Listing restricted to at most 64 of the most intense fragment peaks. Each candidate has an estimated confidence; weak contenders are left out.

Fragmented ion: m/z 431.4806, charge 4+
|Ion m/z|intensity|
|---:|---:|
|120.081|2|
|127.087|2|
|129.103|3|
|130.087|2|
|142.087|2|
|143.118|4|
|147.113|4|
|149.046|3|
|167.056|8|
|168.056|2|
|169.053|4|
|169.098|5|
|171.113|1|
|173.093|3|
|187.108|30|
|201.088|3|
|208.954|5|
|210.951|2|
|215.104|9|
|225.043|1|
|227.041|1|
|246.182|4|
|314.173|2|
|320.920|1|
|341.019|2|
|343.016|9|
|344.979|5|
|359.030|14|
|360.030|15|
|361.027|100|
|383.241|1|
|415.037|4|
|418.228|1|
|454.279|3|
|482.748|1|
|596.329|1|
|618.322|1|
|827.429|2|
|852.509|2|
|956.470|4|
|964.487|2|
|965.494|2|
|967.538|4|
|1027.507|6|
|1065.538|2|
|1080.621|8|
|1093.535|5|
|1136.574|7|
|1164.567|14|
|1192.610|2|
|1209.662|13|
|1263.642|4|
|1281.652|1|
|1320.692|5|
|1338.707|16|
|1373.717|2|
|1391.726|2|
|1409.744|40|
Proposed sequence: VDVAEELDRLEAHVK [99%]
Modifications: none | Calculated mass: 1721.8948 Da | Precursor mass error: -0.9 ppm | Cleavages seen: 12 of 14 | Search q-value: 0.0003 | Precursor neutral mass: 1721.893 Da | Order not fixed by the main ion series: V1-D2, L10-E11
Peak annotations: 147.113: y1 | 246.182: y2 | 383.241: y3 | 454.279: y4 | 852.509: y7 | 967.538: y8 | 1080.621: y9 | 1209.662: y10 | 1338.707: y11 | 1409.744: y12 | 215.104: b2 | 314.173: b3 | 1027.507: b9 | 129.103: y1-H2O | 130.087: y1-NH3 | 596.329: y10-H2O 2+ | 1320.692: y11-H2O | 1391.726: y12-H2O | 187.108: a2

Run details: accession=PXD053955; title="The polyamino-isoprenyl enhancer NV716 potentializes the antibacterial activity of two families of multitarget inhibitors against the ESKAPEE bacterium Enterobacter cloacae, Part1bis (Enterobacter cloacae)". Organism of origin: Enterobacter cloacae. Digestion protease: trypsin. Spectra from Q Exactive Plus. Fragment peaks have been charge-reduced to 1+ wherever their charge could be determined.